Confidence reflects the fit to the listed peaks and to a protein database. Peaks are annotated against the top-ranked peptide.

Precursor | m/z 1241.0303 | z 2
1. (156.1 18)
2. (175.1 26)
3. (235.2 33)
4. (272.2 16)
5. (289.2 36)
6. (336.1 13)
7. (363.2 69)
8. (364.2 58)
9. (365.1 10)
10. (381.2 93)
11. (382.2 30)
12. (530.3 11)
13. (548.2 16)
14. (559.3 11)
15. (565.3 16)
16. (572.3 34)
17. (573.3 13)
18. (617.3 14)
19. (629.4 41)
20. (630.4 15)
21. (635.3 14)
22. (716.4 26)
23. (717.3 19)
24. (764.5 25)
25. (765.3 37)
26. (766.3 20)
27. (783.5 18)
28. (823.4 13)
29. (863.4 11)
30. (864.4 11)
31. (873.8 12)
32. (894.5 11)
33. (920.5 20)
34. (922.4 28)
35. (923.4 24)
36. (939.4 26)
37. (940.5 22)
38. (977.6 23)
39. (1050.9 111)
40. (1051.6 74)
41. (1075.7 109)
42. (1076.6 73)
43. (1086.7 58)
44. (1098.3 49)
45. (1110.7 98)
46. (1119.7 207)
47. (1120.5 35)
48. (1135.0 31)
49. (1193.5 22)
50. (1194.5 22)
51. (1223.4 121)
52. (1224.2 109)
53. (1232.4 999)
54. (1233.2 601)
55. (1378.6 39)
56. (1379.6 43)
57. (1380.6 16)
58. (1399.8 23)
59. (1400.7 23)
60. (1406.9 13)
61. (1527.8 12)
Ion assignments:
- 1232.4: parent-NH3²⁺
- 1050.9: y21²⁺
- 381.2: b3
- 363.2: b3-H2O
- 629.4: y6
- 1378.6: y14
- 765.3: b7-H2O
- 289.2: y2
- 572.3: y5
- 382.2: b3 M+1
- 922.4: b9-NH3
- 716.4: y7
- 175.1: y1
- 939.4: b9
- 977.6: y10
- 1193.5: y12
- 565.3: b5
- 548.2: b5-NH3
- 630.4: y6 M+1
- 635.3: b6-NH3
- 823.4: b8-NH3
- 573.3: y5 M+1
- 863.4: y8
Interpretation: QDHPSSMGVYGQESGGFSGPGENR as its M+1 isotope
Estimated probability: 75%
Other possibilities: QDHPSSMGVYGQ[+0.9840]ESGGFSGPGENR (10%)
Deamidation and a 13C precursor both add about 1 Da.
Protein match: RNA-binding protein EWS (Ewsr1, Q61545) | Protein's organism: Mus musculus | Observed mass: 2480.046 Da (M+1 peak)

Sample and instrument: The sample is from Mus musculus. Recorded for this sample: strain: TX1072 female embryonic stem cell line or derived clone; material: embryonic stem cell nuclear extract; extract: anti-FLAG immunoprecipitation, on-bead digest. The proteins were cleaved with trypsin. These are HCD spectra acquired on Orbitrap Fusion. MS2 resolution: low (0.5 m/z tolerance).